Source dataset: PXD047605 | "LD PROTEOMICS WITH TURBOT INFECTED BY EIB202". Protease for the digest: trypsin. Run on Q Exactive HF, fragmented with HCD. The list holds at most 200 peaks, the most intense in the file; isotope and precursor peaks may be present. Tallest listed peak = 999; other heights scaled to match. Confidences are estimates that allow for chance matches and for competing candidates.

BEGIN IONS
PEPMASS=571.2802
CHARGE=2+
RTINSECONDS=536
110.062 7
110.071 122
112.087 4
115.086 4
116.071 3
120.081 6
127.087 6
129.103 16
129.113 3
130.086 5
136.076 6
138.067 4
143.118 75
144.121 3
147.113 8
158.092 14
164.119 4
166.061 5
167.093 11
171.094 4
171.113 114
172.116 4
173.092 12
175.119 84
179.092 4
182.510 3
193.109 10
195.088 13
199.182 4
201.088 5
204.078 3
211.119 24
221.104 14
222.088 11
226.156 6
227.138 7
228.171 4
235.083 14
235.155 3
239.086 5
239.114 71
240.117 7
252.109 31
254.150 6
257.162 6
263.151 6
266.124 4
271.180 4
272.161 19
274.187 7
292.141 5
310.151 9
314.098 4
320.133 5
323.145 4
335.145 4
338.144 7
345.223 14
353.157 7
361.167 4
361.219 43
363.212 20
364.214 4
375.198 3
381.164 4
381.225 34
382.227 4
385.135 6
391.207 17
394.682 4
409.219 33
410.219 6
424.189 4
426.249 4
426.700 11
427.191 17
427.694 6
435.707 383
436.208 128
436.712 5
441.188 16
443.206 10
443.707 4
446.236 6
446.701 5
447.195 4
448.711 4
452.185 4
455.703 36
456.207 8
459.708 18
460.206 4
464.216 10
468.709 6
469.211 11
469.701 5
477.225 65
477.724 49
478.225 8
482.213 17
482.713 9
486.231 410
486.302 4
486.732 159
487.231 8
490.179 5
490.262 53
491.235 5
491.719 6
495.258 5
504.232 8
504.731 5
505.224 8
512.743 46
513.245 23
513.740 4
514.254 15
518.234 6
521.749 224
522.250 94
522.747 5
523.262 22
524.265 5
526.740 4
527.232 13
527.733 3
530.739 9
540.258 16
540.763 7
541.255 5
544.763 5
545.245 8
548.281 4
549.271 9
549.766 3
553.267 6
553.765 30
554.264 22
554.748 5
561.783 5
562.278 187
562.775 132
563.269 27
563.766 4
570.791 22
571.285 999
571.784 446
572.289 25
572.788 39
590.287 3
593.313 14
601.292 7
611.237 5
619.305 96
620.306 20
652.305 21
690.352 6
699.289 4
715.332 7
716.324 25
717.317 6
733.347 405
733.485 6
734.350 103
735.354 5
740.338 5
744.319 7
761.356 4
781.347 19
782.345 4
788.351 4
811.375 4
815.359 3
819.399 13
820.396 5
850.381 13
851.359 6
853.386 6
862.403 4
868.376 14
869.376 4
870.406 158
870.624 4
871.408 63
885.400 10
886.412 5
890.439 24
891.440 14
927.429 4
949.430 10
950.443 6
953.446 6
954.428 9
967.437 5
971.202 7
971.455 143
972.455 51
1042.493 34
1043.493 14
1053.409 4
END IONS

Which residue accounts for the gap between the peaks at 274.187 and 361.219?
The difference is 87.032, which corresponds to serine (S), residue mass 87.032.

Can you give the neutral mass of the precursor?
It is 1140.546 Da, since (m/z − 1.00728) × 2 gives that value.

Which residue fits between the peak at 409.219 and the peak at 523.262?
The distance between the peaks is 114.043, which fits the residue mass of asparagine (N), 114.043.

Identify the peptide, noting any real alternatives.
VATHNEESVR
Match confidence: fairly high, 90%
Alternative assignments: none

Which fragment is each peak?
y_1 +R = 175.119 | y_2 +V = 274.187 | y_3 +S = 361.219 | y_4 +E = 490.262 | y_5 +E = 619.305 | y_6 +N = 733.347 | y_7 +H = 870.406 | y_7++ = 435.707 | y_8 +T = 971.455 | y_8++ = 486.231 | y_9 +A = 1042.493 | y_9++ = 521.749 | b_2 +VA = 171.113 | b_3 +T = 272.161 | b_4 +H = 409.219 | b_5 +N = 523.262 | b_6 +E = 652.305 | b_7 +E = 781.347 | b_8 +S = 868.376 | y_1-NH3 = 158.092 | y_2-NH3 = 257.162 | y_5-H2O = 601.292 | y_6-H2O = 715.332 | y_6-NH3 = 716.324 | y_7-NH3 = 853.386 | y_7-H2O++ = 426.700 | y_7-NH3++ = 427.191 | y_8-H2O = 953.446 | y_8-NH3 = 954.428 | y_8-H2O++ = 477.225 | y_9-H2O++ = 512.743 | b_3-H2O = 254.150 | b_4-H2O = 391.207 | b_8-NH3 = 851.359 | b_9-H2O = 949.430 | a_2 = 143.118 | a_4 = 381.225 | precursor-H2O++ = 562.278 | precursor++ = 571.285 | internal AT = 173.092 | internal TH-CO = 211.119 | internal TH-H2O = 221.104 | internal TH = 239.114 | internal HN = 252.109 | internal ATH-H2O = 292.141 | internal ATH = 310.151 | internal THN-H2O = 335.145 | internal THN = 353.157 | Imm-H = 110.071 | Imm-R-NH3 = 112.087 | Imm-R = 129.113 | a_2 M+1 = 144.121 | b_2 M+1 = 172.116 | internal TH M+1 = 240.117 | a_4 M+1 = 382.227 | b_4 M+1 = 410.219 | y_7-NH3++ M+1 = 427.694 | y_7++ M+1 = 436.208 | y_7++ M+2 = 436.712 | y_8-H2O++ M+1 = 477.724 | y_8-H2O++ M+2 = 478.225 | y_8++ M+1 = 486.732 | y_8++ M+2 = 487.231 | y_9-H2O++ M+1 = 513.245 | y_9++ M+1 = 522.250 | y_9++ M+2 = 522.747 | b_5 M+1 = 524.265 | precursor-H2O++ M+1 = 562.775 | precursor++ M+1 = 571.784 | precursor++ M+2 = 572.289 | y_5 M+1 = 620.306 | y_6 M+1 = 734.350 | y_6 M+2 = 735.354 | b_7 M+1 = 782.345 | b_8 M+1 = 869.376 | y_7 M+1 = 871.408 | y_8 M+1 = 972.455 | y_9 M+1 = 1043.493

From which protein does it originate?
NIF3-like protein 1 (F2P81_022263, A0A6A4S227), residues 1051 to 1060 (not unique: other genes encoding it, 2).

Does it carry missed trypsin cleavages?
Zero missed sites.

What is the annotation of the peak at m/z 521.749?
m/z: 521.749 | Ion: y_9++ | Description: the last 9 residues (ATHNEESVR), charge 2+

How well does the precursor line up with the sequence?
The error is -5.7 ppm relative to the theoretical m/z of 571.2835.